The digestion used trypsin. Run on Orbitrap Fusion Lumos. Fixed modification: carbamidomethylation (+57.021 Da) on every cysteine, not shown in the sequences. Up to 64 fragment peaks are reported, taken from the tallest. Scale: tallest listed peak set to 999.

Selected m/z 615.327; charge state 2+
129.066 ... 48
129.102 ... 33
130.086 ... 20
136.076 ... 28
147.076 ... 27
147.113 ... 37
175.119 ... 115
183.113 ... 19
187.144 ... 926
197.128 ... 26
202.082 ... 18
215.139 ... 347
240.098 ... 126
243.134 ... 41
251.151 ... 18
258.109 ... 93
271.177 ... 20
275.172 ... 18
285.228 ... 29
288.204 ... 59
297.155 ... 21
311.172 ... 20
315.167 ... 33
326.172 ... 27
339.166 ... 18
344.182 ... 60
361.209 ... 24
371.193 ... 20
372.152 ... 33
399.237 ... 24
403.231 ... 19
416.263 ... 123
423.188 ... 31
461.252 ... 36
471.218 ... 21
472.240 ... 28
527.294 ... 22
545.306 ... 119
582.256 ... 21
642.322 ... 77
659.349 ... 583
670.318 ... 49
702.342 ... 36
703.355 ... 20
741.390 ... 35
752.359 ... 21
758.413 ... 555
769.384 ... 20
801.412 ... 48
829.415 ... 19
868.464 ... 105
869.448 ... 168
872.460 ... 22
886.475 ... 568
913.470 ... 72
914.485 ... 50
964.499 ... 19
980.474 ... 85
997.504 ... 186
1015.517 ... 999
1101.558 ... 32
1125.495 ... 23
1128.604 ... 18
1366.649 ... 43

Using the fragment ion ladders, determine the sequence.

The 2+ precursor at m/z 615.327 corresponds to a neutral mass of 1228.639 Da.

Take water plus a proton (19.018) as the start and read the y series from the C-terminus:
y1 175.119: +156.101 = R
y2 288.204: +113.085 = L/I
y3 416.263: +128.059 = Q
y4 545.306: +129.043 = E
y5 659.349: +114.043 = N
y6 758.413: +99.064 = V
y7 886.475: +128.062 = Q
y8 1015.517: +129.042 = E
y9 1128.604: +113.087 = L/I
Going from the last y ion to the whole peptide (MH+): 101.04 = T

From the N-terminus, the b series, with one proton (1.007) as its origin:
b2 215.139: +214.132 = a mass that would fit L/I + T
b3 344.182: +129.043 = E
b4 472.240: +128.058 = Q

So the match is TLEQVNEQLR, and its mass works out to 1228.641 Da. The mass differences alone cannot distinguish L from I.

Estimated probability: 99%
Labelled peaks:
  175.12 y1
  288.20 y2
  416.26 y3
  545.31 y4
  659.35 y5
  758.41 y6
  886.48 y7
  1015.52 y8
  1128.60 y9
  215.14 b2
  344.18 b3
  472.24 b4
  271.18 y2-NH3
  399.24 y3-NH3
  527.29 y4-H2O
  642.32 y5-NH3
  741.39 y6-NH3
  868.46 y7-H2O
  869.45 y7-NH3
  997.50 y8-H2O
  197.13 b2-H2O
  326.17 b3-H2O
  187.14 a2
  240.10 int. EQ-H2O
  243.13 int. LE
  258.11 int. EQ
  371.19 int. LEQ
  372.15 int. NEQ
  471.22 int. EQVN